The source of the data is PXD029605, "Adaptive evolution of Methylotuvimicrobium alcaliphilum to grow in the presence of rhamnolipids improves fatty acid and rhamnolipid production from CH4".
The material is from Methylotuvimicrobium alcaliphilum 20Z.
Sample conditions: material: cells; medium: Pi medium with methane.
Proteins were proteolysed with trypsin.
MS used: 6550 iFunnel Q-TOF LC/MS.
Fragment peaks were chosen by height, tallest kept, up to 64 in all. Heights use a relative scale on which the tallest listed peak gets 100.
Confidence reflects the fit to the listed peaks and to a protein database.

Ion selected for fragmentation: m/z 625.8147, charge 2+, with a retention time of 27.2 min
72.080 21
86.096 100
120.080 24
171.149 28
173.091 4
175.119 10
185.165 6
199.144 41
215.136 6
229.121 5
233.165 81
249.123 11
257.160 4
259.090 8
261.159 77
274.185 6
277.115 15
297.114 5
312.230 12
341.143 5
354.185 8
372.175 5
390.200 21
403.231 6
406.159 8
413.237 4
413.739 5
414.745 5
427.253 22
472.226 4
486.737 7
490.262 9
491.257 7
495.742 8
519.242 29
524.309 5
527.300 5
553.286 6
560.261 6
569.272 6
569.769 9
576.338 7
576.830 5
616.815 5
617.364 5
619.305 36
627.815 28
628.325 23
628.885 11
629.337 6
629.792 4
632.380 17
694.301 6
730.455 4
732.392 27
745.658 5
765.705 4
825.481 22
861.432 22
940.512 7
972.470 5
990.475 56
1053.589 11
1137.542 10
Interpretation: IFEEIESEVR
Certainty: firm, 99%
Mods: none | Intensity explained: 60% | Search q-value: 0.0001 | Source protein: Diaminobutyrate--2-oxoglutarate transaminase (ectB, G4T4A3) | Location: 3-12 | Protein's organism: Methylotuvimicrobium alcaliphilum | Order not shown by the fragments: none
Identified fragments: 175.119 -> y(1) +R; 274.185 -> y(2) +V; 403.231 -> y(3) +E; 490.262 -> y(4) +S; 619.305 -> y(5) +E; 732.392 -> y(6) +I; 861.432 -> y(7) +E; 990.475 -> y(8) +E; 495.742 -> y(8)(2+); 1137.542 -> y(9) +F; 569.272 -> y(9)(2+); 261.159 -> b(2) +IF; 390.200 -> b(3) +E; 519.242 -> b(4) +E; 257.160 -> y(2)-NH3; 972.470 -> y(8)-H2O; 486.737 -> y(8)-H2O(2+); 233.165 -> a(2); 616.815 -> p-H2O(2+); 259.090 -> int(EE); 372.175 -> int(EEI); 406.159 -> int(FEE); 72.080 -> V immonium; 86.096 -> L/I immonium; 120.080 -> F immonium